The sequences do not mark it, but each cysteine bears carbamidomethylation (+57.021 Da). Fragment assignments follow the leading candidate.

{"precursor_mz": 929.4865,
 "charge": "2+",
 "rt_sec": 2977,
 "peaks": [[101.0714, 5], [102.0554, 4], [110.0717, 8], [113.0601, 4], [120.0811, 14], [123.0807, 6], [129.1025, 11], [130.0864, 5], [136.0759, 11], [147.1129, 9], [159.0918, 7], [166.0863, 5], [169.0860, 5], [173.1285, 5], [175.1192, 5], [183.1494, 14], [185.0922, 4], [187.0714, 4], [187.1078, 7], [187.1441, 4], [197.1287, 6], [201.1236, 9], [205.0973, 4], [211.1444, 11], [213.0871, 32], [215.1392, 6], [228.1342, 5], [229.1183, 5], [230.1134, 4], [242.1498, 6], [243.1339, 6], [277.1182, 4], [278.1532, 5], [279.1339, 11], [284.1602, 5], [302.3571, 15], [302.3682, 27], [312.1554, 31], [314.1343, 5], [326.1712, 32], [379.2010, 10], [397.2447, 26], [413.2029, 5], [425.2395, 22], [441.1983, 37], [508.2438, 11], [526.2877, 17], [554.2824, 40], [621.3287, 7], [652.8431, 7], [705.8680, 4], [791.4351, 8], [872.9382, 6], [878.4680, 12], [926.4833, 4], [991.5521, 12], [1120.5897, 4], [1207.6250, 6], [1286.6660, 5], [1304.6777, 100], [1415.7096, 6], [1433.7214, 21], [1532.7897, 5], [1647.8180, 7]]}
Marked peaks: 102.0554: immonium E, 129.1025: y1-18, 130.0864: y1-17, 147.1129: y1, 173.1285: LS-28 internal, 183.1494: a2, 185.0922: PS internal, 201.1236: LS internal, 211.1444: b2, 213.0871: PD internal, 215.1392: EL-28 internal, 229.1183: VE internal, 243.1339: EL internal, 278.1532: y2, 312.1554: PDV internal, 314.1343: EPS internal, 326.1712: b3, 379.2010: y3, 397.2447: a4, 413.2029: VEPS internal, 425.2395: b4, 441.1983: PDVE internal, 508.2438: y4, 526.2877: a5, 554.2824: b5, 621.3287: y5, 652.8431: y12^2+, 791.4351: y7, 872.9382: y16^2+, 878.4680: y8, 991.5521: y9, 1120.5897: y10, 1207.6250: y11, 1286.6660: y12-18, 1304.6777: y12, 1415.7096: y13-18, 1433.7214: y13, 1532.7897: y14, 1647.8180: y15
Matches:
#1 LPDVEPSELSGLIETMK - 90%
Elemental formula: C81H136N18O29S; Calculated mass: 1856.9441 Da; Mass error: +7.7 ppm; Bonds covered: 15 of 16; Precursor neutral mass: 1856.958 Da; Residues whose order the peaks leave open: G11-L12

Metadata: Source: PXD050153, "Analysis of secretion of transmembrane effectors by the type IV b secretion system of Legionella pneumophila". Sampled organism(s): Legionella pneumophila. The protease here was trypsin. Tandem mass spectra were obtained on Q Exactive by means of HCD fragmentation.